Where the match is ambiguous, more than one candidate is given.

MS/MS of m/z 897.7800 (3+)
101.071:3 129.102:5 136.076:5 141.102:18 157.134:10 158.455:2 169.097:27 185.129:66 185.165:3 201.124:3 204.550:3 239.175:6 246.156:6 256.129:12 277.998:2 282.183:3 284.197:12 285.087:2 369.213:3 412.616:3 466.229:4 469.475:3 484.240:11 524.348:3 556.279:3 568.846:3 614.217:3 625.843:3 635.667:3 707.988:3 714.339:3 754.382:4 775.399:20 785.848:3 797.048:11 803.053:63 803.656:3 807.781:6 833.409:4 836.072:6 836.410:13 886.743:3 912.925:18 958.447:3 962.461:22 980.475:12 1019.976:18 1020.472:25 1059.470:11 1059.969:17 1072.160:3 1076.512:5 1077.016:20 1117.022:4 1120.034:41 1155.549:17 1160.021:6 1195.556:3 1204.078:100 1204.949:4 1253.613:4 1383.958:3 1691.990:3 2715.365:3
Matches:
1. LAVPASLDVC[+57.0215]DNWLRPEPPGQEAR isolated at M+1 (confidence 0.90)
Molecular formula: C117H184N34O37S
Theoretical neutral mass: 2689.3282 Da
Explained intensity: 79%
Protein: MICAL-like protein 2 (MICALL2, Q8IY33)
Protein positions: 667-690
Order not fixed by the main ion series: L1-A2, C10-D11, N12-R15, P16-E17, P18-E22, A23-R24
Fragment ions:
y2 246.16
y7 754.38
y9 980.48
y13^2 775.40
y15^2 912.93
y16^2 962.46
y17^2 1019.98
y18^2 1076.51
y19^2 1120.03
y20^2 1155.55
y21^2 1204.08
y21^3 803.05
y22^2 1253.61
y22^3 836.07
b2 185.13
b3 284.20
y21-NH3^2 1195.56
a2 157.13
int PA-CO 141.10
int PA 169.10
int SL 201.12
int PAS 256.13
int PASL 369.21
int PASLD 484.24
Q immonium 101.07
y22^3 13C 836.41
y17^2 13C 1020.47
y18^2 13C 1077.02

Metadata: Organism: Homo sapiens. Recorded for this sample: strain: K562; material: cytoplasmic fraction; extract: total protein; method: nanoLC-MS/MS Q Exactive Plus, data-dependent. The protein sample was treated with trypsin for digestion. How were the ions fragmented? By HCD.